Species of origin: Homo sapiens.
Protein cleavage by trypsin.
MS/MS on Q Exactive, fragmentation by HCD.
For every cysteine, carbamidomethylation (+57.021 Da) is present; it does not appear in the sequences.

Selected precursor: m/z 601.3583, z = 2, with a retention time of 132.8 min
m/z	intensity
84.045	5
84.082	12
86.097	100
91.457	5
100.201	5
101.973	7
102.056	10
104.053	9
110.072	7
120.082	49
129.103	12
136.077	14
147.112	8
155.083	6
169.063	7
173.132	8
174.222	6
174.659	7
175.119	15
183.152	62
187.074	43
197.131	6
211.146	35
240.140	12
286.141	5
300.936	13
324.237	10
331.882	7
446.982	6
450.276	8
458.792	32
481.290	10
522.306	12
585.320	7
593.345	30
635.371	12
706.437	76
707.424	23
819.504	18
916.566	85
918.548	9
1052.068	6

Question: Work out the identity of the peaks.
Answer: 175.119 -> y1 | 522.306 -> y4 | 593.345 -> y5 | 706.437 -> y6 | 819.504 -> y7 | 916.566 -> y8 | 458.792 -> y8 2+ | 187.074 -> b2 | 286.141 -> b3 | 450.276 -> y8-NH3 2+ | 169.063 -> b2-H2O | 102.056 -> a1 | 183.152 -> int PI-CO | 197.131 -> int VP | 211.146 -> int PI | 84.045 -> imm. E-H2O | 86.097 -> imm. L/I | 120.082 -> imm. F

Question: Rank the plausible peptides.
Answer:
1. EGVPILASFLR [0.99]